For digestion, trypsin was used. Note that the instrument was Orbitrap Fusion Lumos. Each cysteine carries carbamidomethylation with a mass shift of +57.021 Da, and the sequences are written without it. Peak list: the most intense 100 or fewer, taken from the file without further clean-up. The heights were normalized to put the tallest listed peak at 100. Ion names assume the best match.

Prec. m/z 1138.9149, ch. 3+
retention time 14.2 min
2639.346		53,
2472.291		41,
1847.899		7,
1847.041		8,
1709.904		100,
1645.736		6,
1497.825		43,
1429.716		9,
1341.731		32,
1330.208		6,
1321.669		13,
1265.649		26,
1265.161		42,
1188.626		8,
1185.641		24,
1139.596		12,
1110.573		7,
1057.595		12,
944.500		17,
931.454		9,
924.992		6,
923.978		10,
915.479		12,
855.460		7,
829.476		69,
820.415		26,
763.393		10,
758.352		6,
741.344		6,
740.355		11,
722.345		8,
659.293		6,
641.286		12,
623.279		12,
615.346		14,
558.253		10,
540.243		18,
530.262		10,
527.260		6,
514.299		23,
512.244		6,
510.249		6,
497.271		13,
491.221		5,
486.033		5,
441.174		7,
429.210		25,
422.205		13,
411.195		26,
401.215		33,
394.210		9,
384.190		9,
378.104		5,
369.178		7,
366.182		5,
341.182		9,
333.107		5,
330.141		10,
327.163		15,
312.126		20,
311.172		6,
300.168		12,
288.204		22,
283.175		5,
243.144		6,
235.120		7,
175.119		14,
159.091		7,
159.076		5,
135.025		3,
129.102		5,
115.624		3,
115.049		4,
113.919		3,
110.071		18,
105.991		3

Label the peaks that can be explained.
y1 +R: 175.119
y2 +I: 288.204
y4 +PE: 514.299
y5 +T: 615.346
y7 +TI: 829.476
y8 +D: 944.500
y9 +I: 1057.595
y10 +Q: 1185.641
y12 +GV: 1341.731
y14 +GV: 1497.825
y16 +PD: 1709.904
y16²⁺: 855.460
y17²⁺ +H: 923.978
y23: 2472.291
y24²⁺ +G: 1265.161
b2 +TG: 159.076
b5 +GGG: 330.141
b6 +V: 429.210
b7 +E: 558.253
b8 +T: 659.293
y4-NH3: 497.271
y17-NH3²⁺: 915.479
y25-H2O: 2639.346
b5-H2O: 312.126
b6-H2O: 411.195
b7-H2O: 540.243
b8-H2O: 641.286
b9-H2O: 740.355
a6: 401.215
int. GG: 115.049
int. HP: 235.120
int. GPGV: 311.172
int. PGVS: 341.182
int. PDGV: 369.178
int. SWVH: 510.249
int. PGVSW: 527.260
H immonium: 110.071
W immonium: 159.091

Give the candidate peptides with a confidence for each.
TGGGGVETVQGPGVSWVHPDGVGVQIDTITPEIR
Confidence: 99%
Other candidates: -

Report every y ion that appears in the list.
y1, y2, y4, y5, y7, y8, y9, y10, y12, y14, y16, y17, y23 and y24.

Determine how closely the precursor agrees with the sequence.
The theoretical value, m/z 1138.9145, yields a relative error of +0.4 ppm.

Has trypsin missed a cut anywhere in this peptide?
None.